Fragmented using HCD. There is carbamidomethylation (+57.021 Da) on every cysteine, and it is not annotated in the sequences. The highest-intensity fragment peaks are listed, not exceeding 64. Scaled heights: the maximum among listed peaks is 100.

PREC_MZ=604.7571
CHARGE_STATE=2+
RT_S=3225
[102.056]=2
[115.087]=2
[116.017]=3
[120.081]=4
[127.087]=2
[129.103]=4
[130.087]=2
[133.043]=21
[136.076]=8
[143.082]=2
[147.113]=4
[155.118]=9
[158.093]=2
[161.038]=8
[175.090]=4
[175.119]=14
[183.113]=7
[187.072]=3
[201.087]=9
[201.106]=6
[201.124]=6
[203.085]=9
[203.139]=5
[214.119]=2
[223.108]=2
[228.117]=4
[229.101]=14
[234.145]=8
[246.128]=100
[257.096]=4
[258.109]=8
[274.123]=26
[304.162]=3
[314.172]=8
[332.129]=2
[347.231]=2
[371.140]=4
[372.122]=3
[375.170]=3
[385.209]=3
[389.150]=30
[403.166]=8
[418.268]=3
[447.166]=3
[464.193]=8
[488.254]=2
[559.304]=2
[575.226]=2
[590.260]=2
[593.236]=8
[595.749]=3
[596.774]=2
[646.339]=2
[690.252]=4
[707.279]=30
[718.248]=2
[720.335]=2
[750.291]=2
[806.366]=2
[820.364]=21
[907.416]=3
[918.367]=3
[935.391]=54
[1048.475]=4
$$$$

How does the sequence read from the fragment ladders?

The 2+ precursor at m/z 604.7571 corresponds to a neutral mass of 1207.500 Da.

y series (read from the C-terminus; start 19.018, water plus a proton):
y1 175.119: +156.101 = R
y2 304.162: +129.043 = E
y3 464.193: +160.031 = C(+57.02)
y4 593.236: +129.043 = E
y5 707.279: +114.043 = N
y6 820.364: +113.085 = L/I
y7 935.391: +115.027 = D
y8 1048.475: +113.084 = L/I
End of the y ladder to MH+: 160.03 = C(+57.02)

The b series goes from the N-terminus, and its starting value is a proton (1.007):
b2 274.123: +273.116 = a mass that would fit C(+57.02) + L/I, or S + W
b3 389.150: +115.027 = D

The peptide matched here is CLDINECER; its mass is calculated as 1207.496 Da. These steps cannot tell L from I.

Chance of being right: 0.99
Annotated peaks:
y1	175.119
y2	304.162
y3	464.193
y4	593.236
y5	707.279
y6	820.364
y7	935.391
y8	1048.475
b2	274.123
b3	389.150
y1-NH3	158.093
y3-NH3	447.166
y4-H2O	575.226
y5-NH3	690.252
y7-NH3	918.367
b3-H2O	371.140
a1	133.043
a2	246.128
parent-H2O^2+	595.749
imm E	102.056